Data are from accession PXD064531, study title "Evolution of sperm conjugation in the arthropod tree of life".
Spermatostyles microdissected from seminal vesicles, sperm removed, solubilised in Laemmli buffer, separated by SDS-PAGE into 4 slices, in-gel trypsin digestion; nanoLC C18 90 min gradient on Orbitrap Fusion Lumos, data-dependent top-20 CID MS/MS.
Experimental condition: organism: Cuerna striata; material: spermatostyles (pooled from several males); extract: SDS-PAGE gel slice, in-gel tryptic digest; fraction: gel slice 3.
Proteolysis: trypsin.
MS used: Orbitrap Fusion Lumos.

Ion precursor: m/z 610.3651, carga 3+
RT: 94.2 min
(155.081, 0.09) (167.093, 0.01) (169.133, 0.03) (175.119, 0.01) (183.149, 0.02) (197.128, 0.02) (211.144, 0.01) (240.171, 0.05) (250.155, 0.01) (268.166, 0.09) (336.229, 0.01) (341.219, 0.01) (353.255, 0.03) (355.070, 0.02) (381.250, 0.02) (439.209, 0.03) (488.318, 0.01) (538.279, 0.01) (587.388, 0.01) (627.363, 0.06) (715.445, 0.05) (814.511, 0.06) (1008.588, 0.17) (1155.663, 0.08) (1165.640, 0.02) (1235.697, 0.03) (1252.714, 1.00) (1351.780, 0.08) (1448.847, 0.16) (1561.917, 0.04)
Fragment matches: [(175.119, "y1"), (488.318, "y4"), (587.388, "y5"), (715.445, "y6"), (814.511, "y7"), (1008.588, "y8"), (1155.663, "y9"), (1252.714, "y10"), (1351.780, "y11"), (1448.847, "y12"), (1561.917, "y13"), (155.081, "b2"), (268.166, "b3"), (381.250, "b4"), (1235.697, "y10-NH3"), (250.155, "b3-H2O"), (240.171, "a3"), (353.255, "a4"), (169.133, "internal-PV-CO"), (183.149, "internal-PI-CO"), (197.128, "internal-PV"), (211.144, "internal-PI"), (439.209, "internal-PFH[Carbamidomethyl]"), (538.279, "internal-VPFH[Carbamidomethyl]")]
Putative peptide: GPILPVPFH[Carbamidomethyl]VQVTVIR
Confidence: 90%
Could also be: n/a
Mods: carbamidomethylation on H9
Chemical formula: C87H141N23O20
Intensity explained: 94%
Backbone bonds with an ion: 12 of 15
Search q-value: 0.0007
Neutral mass: 1828.073 Da
Order not fixed by the main ion series: G1-P2, T13-I15